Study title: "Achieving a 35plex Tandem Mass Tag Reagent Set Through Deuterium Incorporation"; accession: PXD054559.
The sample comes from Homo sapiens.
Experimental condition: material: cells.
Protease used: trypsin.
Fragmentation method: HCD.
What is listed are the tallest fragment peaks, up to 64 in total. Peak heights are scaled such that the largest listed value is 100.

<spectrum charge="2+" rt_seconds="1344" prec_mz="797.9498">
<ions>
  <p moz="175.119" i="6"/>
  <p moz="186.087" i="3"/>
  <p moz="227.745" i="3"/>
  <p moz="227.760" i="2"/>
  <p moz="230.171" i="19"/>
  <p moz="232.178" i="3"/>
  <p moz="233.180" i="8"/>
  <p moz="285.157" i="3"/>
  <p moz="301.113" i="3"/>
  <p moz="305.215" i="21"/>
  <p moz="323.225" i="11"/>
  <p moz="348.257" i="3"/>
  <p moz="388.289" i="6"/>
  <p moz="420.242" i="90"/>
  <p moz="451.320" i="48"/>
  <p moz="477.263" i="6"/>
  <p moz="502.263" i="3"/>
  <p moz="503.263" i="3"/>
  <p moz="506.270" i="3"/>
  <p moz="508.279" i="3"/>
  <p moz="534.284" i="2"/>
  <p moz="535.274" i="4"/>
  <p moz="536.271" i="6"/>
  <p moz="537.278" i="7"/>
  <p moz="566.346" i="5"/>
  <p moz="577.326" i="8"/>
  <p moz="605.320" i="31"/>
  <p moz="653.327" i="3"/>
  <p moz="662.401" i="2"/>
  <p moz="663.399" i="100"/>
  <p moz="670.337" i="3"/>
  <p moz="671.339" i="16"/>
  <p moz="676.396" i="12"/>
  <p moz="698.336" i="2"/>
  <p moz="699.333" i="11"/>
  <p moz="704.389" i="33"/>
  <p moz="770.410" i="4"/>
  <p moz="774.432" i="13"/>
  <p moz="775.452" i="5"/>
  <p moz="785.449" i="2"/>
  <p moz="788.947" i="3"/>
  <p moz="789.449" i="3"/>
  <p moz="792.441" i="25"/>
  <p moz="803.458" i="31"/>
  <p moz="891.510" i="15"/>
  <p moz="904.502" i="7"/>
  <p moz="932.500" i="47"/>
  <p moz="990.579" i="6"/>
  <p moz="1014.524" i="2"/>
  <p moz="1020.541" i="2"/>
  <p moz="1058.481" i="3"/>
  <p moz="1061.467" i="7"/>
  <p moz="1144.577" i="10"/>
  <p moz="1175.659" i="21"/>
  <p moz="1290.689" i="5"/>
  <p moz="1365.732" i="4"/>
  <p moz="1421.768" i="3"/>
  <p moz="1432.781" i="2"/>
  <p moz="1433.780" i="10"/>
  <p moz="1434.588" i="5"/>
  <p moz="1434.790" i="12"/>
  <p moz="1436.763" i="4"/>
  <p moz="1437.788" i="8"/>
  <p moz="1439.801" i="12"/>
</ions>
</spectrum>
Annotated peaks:
y1 +K[+304.2071]: 451.320
y2 +D: 566.346
y3 +P: 663.399
y4 +E: 792.441
y5 +V: 891.510
y6 +V: 990.579
y8 +GQ: 1175.659
b1 +[+304.2071]-N[+0.9840]: 420.242
b2 +G: 477.263
b3 +Q: 605.320
b4 +V: 704.389
b5 +V: 803.458
b6 +E: 932.500
b8 +PD: 1144.577
y4-H2O: 774.432
b5-H2O: 785.449
a3: 577.326
a4: 676.396
a6: 904.502
parent-H2O++: 788.947
int. GQ: 186.087
int. GQV: 285.157
cleaved tag: 305.215
parent-H2O++ iso1: 789.449
Call: [+304.2071]-N[+0.9840]GQVVEPDK[+304.2071] (very high, 99%)
Modified residues: a TMTpro tag on the N-terminus, deamidation on N1 and a TMTpro tag on K9
Molecular formula: C57[13C]14H117N13[15N]4O23
Matched intensity: 71%
Backbone bonds with an ion: 8 of 8
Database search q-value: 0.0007
From protein: Zinc finger CCCH domain-containing protein 7B (ZC3H7B, Q9UGR2)
Taxon: Homo sapiens
Order not shown by the fragments: none